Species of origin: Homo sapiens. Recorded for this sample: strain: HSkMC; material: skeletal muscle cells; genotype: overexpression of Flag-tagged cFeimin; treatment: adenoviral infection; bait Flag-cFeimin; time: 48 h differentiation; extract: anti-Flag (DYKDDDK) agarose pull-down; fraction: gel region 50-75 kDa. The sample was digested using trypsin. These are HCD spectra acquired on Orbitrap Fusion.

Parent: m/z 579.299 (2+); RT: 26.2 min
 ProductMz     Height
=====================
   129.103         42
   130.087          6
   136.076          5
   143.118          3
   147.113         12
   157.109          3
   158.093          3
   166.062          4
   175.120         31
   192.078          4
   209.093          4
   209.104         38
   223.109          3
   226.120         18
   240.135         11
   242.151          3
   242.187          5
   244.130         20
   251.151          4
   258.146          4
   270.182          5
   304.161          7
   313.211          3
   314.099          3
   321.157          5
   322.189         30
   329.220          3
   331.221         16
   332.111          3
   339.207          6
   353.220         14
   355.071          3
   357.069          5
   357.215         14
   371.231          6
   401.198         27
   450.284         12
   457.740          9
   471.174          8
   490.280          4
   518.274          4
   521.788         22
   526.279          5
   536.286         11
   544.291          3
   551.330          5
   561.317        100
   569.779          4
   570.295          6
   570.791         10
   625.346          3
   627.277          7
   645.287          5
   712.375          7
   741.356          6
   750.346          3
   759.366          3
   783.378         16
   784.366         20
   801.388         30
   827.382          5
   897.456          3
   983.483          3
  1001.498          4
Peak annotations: 175.120 (y1 +R) | 331.221 (y2 +R) | 801.388 (y6) | 401.198 (y6^2) | 457.740 (y7^2 +I) | 521.788 (y8^2 +K) | 244.130 (b2 +DK) | 357.215 (b3 +I) | 827.382 (b7) | 983.483 (b8 +R) | 157.109 (y1-H2O) | 158.093 (y1-NH3) | 313.211 (y2-H2O) | 783.378 (y6-H2O) | 784.366 (y6-NH3) | 226.120 (b2-H2O) | 339.207 (b3-H2O) | 329.220 (a3) | 570.295 (precursor-H2O^2) | 570.791 (precursor-NH3^2) | 471.174 (internal PEED) | 627.277 (internal PEEDR)
Shortlist:
#1 DKIPEEDRR (prob. 99%)
Theoretical neutral mass: 1156.5836 Da | Intensity explained: 41% | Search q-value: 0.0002 | Observed mass: 1156.583 Da | Residues whose order the peaks leave open: P4-D7